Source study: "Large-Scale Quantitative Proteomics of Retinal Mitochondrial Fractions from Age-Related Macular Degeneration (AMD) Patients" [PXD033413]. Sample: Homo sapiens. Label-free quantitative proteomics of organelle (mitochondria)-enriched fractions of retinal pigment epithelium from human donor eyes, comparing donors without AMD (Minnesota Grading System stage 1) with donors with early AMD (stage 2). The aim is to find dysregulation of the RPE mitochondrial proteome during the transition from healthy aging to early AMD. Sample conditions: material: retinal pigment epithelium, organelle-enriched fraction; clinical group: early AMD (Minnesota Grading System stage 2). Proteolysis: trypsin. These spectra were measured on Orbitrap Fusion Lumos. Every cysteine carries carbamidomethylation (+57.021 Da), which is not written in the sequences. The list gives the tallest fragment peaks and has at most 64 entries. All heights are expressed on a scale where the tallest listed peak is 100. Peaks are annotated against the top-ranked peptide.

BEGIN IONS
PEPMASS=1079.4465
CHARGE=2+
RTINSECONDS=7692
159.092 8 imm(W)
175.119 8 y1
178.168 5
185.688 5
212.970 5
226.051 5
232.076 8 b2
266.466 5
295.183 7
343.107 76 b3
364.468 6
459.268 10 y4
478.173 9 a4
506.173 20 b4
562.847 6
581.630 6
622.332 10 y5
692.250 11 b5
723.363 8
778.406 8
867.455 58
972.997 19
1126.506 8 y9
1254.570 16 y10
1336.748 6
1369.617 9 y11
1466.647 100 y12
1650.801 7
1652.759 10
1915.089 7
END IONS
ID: CAQ(-17.03)YWPDQGCWTYGNIR
Confidence: likely
Precursor neutral mass: 2156.878 Da